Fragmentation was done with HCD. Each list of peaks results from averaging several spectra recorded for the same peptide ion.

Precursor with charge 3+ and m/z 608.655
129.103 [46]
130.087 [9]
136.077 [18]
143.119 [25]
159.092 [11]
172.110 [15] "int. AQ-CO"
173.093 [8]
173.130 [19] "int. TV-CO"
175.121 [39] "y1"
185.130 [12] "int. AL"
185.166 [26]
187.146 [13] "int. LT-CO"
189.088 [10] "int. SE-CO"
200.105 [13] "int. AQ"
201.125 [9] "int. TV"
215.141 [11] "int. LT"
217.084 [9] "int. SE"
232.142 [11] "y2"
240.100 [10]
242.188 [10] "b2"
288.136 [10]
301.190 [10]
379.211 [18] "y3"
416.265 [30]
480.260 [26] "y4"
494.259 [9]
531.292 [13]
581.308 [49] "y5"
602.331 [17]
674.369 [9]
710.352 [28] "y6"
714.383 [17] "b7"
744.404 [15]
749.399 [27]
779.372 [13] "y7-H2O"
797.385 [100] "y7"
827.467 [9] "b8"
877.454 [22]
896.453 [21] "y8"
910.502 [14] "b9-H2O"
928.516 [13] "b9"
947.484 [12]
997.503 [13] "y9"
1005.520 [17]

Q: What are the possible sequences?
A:
- LKDAQSALTVSETTFGR | 0.99